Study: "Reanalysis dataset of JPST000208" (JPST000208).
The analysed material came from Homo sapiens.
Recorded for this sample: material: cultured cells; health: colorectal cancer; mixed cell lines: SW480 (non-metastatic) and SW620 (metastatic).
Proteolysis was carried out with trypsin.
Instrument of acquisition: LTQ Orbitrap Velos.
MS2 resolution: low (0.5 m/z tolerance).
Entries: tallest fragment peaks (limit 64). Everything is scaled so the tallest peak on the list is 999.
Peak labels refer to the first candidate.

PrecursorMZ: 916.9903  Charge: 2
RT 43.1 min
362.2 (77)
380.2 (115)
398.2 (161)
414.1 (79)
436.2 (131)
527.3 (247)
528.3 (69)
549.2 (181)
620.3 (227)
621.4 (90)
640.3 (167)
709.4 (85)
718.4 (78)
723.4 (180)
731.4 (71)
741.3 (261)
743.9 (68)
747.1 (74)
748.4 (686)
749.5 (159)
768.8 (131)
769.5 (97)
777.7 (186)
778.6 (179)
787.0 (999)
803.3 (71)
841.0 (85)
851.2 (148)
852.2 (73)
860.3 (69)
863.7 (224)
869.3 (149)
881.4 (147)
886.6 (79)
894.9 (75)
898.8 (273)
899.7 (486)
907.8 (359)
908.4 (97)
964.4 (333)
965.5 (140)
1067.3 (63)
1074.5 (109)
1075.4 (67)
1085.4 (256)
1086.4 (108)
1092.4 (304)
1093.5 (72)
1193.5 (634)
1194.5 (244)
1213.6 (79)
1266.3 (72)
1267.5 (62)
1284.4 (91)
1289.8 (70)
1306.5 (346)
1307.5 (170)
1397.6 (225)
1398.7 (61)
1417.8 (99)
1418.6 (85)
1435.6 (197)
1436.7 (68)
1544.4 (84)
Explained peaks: 436.2 (y3 +FNR), 549.2 (y4 +L), 620.3 (y5 +A), 748.4 (y6 +K), 964.4 (y8 +TD), 1092.4 (y9 +Q), 1193.5 (y10 +T), 1306.5 (y11 +L), 1435.6 (y12 +E), 718.4 (y12++), 787.0 (y13++ +H), 860.3 (y14++ +F), 398.2 (b3 +IFH), 527.3 (b4 +E), 640.3 (b5 +L), 741.3 (b6 +T), 869.3 (b7 +Q), 1085.4 (b9 +TD), 1213.6 (b10 +K), 1284.4 (b11 +A), 1397.6 (b12 +L), 731.4 (y6-NH3), 1074.5 (y9-H2O), 709.4 (y12-H2O++), 777.7 (y13-H2O++), 380.2 (b3-H2O), 723.4 (b6-H2O), 1067.3 (b9-H2O), 907.8 (p-H2O++), 528.3 (b4 M+1), 621.4 (y5 M+1), 749.5 (y6 M+1), 965.5 (y8 M+1), 1086.4 (b9 M+1), 1093.5 (y9 M+1), 1194.5 (y10 M+1), 1307.5 (y11 M+1), 1398.7 (b12 M+1), 1436.7 (y12 M+1)
Potential peptides:
1. IFHELTQTDKALFNR | very high
PTMs: none | Elemental formula: C83H129N23O24 | Intensity explained: 73% | Species: Homo sapiens | Residues the ladder does not order: T8-D9, F13-R15